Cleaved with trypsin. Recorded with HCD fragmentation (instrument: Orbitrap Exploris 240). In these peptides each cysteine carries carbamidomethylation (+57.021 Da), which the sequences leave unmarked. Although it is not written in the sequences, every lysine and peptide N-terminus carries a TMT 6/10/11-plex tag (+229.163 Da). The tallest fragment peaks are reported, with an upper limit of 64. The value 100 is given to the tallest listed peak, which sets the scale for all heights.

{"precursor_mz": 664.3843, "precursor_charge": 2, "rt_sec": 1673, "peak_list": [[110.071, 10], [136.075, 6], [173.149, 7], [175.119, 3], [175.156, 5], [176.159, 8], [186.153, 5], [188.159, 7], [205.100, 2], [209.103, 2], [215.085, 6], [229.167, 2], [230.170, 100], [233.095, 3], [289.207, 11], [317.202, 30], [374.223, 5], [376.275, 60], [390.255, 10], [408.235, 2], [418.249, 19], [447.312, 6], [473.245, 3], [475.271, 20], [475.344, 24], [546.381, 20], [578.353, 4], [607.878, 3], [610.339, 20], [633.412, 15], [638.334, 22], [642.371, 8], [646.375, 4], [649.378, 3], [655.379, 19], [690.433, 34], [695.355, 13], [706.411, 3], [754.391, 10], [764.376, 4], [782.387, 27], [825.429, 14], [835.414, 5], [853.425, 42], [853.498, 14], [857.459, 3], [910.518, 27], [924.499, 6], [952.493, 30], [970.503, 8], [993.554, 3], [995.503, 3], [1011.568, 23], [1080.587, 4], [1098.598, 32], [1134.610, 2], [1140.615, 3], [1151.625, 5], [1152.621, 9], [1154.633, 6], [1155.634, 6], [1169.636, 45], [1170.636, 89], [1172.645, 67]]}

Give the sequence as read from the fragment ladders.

At charge 2+, a precursor m/z of 664.3843 gives a neutral mass of 1326.754 Da.

From a start of water plus a proton (19.018), the y ions read from the C-terminal end:
y1 376.275: +357.257 = K(+229.16)
y2 475.344: +99.069 = V
y3 546.381: +71.037 = A
y4 633.412: +87.031 = S
y5 690.433: +57.021 = G
y6 853.498: +163.065 = Y
y7 910.518: +57.020 = G
y8 1011.568: +101.050 = T
What remains between the final y ion and the whole peptide (MH+)? 316.19 = S with the terminal +229.16

b-ion ladder, read starting at the N-terminus, from a single proton (1.007):
b1 317.202: +316.195 = S with the terminal +229.16
b2 418.249: +101.047 = T
b3 475.271: +57.022 = G
b4 638.334: +163.063 = Y
b5 695.355: +57.021 = G
b6 782.387: +87.032 = S
b7 853.425: +71.038 = A
b8 952.493: +99.068 = V
Step from the last b ion to MH+ less water: 357.26 = K(+229.16)

Assigned peptide STGYGSAVK, theoretical mass 1326.755 Da.

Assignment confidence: firm
Ions assigned: 136.075 is Y immonium, 230.170 is cleaved tag, 289.207 is a1, 317.202 is b1, 376.275 is y1, 390.255 is a2, 418.249 is b2, 475.271 is b3, 475.344 is y2, 546.381 is y3, 610.339 is a4, 633.412 is y4, 638.334 is b4, 655.379 is precursor-18^2, 690.433 is y5, 695.355 is b5, 754.391 is a6, 764.376 is b6-18, 782.387 is b6, 825.429 is a7, 835.414 is b7-18, 853.425 is b7, 853.498 is y6, 910.518 is y7, 924.499 is a8, 952.493 is b8, 993.554 is y8-18, 1011.568 is y8